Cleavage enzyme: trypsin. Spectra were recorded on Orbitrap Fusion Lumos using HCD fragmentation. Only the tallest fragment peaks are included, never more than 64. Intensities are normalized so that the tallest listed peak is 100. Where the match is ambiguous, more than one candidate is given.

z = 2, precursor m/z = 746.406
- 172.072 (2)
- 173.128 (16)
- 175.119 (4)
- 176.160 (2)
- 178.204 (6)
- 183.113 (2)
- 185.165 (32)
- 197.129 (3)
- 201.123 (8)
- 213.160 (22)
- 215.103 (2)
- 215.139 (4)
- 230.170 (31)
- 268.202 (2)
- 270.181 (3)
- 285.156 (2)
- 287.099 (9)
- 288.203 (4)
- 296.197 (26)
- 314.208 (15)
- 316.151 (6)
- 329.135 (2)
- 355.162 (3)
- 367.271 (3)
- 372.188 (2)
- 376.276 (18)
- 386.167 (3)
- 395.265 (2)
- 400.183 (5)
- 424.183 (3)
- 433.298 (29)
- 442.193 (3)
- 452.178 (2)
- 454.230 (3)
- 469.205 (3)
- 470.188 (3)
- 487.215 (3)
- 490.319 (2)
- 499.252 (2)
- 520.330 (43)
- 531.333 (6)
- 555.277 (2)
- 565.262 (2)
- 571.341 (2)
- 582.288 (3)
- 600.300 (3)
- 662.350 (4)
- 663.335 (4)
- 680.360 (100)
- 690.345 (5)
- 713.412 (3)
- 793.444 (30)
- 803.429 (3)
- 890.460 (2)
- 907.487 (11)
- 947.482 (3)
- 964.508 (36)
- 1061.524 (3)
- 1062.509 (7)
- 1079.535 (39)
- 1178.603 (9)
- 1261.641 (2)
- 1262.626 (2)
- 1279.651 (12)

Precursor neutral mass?
The m/z less the proton mass (1.00728), all multiplied by 2, is 1490.797 Da.

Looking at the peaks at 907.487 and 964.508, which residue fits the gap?
A residue mass of 57.021, that of glycine (G), matches the observed gap of 57.021.

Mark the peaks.
376.276 = y1, 433.298 = y2, 520.330 = y3, 680.360 = y4, 793.444 = y5, 907.487 = y6, 964.508 = y7, 1079.535 = y8, 1178.603 = y9, 1279.651 = y10, 213.160 = b2, 314.208 = b3, 662.350 = y4-H2O, 663.335 = y4-NH3, 890.460 = y6-NH3, 947.482 = y7-NH3, 1061.524 = y8-H2O, 1062.509 = y8-NH3, 1261.641 = y10-H2O, 1262.626 = y10-NH3, 296.197 = b3-H2O, 395.265 = b4-H2O, 185.165 = a2, 172.072 = int(GN), 173.128 = int(TV-CO), 183.113 = int(TV-H2O), 197.129 = int(IT-H2O), 201.123 = int(TV), 215.103 = int(VD), 215.139 = int(IT), 285.156 = int(GNI), 287.099 = int(DGN), 316.151 = int(TVD), 386.167 = int(VDGN), 400.183 = int(DGNI), 230.170 = intact tag

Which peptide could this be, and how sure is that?
VITVDGNIC[Carbamidomethyl]SGK[TMT6plex] 99%

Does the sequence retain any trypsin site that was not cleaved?
There are none.

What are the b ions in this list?
b2 and b3.

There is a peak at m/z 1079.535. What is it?
You are looking at y8 at m/z 1079.535, which corresponds to the last 8 residues (DGNICSGK), charge 1+.